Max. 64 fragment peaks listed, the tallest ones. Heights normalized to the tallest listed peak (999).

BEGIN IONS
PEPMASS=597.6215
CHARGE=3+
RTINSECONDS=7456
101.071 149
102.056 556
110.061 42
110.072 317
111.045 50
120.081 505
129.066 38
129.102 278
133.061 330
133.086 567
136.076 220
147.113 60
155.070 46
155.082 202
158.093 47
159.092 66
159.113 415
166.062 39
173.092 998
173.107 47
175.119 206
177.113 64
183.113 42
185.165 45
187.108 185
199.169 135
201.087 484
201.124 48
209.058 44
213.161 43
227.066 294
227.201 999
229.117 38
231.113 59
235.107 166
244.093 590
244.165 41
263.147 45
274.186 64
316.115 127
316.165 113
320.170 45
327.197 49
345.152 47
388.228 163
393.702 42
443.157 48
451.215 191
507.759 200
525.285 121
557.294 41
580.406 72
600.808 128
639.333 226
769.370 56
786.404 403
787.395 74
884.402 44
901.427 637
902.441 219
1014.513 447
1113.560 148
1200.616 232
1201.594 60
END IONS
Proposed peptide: AEDQFSVIDFNHNVR (confident)
PTMs: none
Molecular formula: C78H115N23O26
Precursor error: +2.4 ppm
Matched intensity: 65%
Bonds covered: 12 of 14
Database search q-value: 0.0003
Precursor neutral mass: 1789.843 Da
Order not fixed by the main ion series: A1-E2, Q4-F5
Fragment annotation:
a2	173.092
y7	901.427
int. DQ	244.093
imm. E	102.056
imm. F	120.081
b2	201.087
y8	1014.513
int. SV-CO	159.113
y6	786.404
imm. H	110.072
y10	1200.616
y5	639.333
y1	175.119
y8^2+	507.759
y7^2+	451.215
int. SV	187.108
int. FS	235.107
y3	388.228
imm. Q	101.071
y9	1113.560
y10^2+	600.808
b3	316.115
y4	525.285
y2	274.186
y6-NH3	769.370
int. ID-CO	201.124
y1-NH3	158.093
y4^2+	263.147
int. VI-CO	185.165
y5^2+	320.170
y7-NH3	884.402
int. VI	213.161
y6^2+	393.702
y9^2+	557.294
int. ID	229.117

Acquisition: The biological material was derived from Canis lupus familiaris. Enzyme used for proteolysis: trypsin. The data come from Q Exactive.